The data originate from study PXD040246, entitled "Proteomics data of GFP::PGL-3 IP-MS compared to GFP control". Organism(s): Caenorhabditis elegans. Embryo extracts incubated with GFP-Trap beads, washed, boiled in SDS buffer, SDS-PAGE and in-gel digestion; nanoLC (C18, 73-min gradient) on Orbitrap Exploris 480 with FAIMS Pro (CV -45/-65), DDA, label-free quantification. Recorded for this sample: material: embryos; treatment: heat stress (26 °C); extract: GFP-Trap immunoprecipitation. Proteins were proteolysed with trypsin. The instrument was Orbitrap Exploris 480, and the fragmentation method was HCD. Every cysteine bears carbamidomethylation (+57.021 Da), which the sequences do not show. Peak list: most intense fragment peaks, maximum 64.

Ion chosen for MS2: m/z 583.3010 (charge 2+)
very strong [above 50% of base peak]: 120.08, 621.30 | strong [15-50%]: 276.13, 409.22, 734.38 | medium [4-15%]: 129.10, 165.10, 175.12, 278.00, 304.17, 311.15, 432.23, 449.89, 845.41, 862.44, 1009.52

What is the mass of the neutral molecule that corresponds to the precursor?
(m/z − 1.00728) × 2 = 1164.587 Da.

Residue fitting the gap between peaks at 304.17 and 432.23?
Measured gap 128.06 versus residue mass 128.06: a match to glutamine (Q).

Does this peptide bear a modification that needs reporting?
No, none to report.

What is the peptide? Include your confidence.
- GVFQIPDSFR (99%)

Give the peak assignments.
120.08 (immonium F), 129.10 (a2), 175.12 (y1), 276.13 (internal-FQ), 304.17 (b3), 311.15 (y5++), 409.22 (y3), 432.23 (b4), 621.30 (y5), 734.38 (y6), 845.41 (y7-NH3), 862.44 (y7), 1009.52 (y8)

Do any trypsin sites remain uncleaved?
No, none.